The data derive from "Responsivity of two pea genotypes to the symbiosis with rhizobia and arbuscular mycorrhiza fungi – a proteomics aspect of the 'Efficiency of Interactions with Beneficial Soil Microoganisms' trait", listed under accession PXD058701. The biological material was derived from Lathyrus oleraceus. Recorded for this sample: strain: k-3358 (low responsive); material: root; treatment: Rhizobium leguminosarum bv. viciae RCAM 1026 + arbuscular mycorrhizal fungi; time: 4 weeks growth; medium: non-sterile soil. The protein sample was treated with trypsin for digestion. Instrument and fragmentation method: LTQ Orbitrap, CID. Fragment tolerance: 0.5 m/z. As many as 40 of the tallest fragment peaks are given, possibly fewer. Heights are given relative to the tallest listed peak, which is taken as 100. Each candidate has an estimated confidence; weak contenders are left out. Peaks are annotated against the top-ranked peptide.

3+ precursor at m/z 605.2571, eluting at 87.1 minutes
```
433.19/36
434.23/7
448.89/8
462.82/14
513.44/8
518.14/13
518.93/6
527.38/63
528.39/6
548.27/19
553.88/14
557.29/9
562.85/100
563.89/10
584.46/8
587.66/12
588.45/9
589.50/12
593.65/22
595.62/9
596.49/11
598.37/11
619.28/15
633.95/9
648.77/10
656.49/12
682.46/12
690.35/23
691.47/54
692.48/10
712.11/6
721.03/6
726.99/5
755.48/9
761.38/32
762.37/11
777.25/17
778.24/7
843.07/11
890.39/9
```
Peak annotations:
433.19  y(5)
548.27  y(6)
619.28  y(7)
690.35  y(8)
761.38  y(9)
890.39  y(10)
656.49  y(13)++
721.03  y(14)++
843.07  y(16)++
777.25  b(6)
462.82  b(7)++
527.38  b(8)++
562.85  b(9)++
598.37  b(10)++
633.95  b(11)++
691.47  b(12)++
726.99  b(13)++
755.48  b(14)++
553.88  b(9)-H2O++
682.46  b(12)-H2O++
434.23  y(5) iso1
762.37  y(9) iso1
778.24  b(6) iso1
ID: (ac)-SDEEHHFEAAADAGASK
Confidence: 99%
Could also be: none found
Modifications: acetylation on the N-terminus | Bond coverage: 12 of 16 | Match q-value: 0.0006 | Protein match: Eukaryotic translation initiation factor 5A (KIW84_040257, A0A9D4X4R1)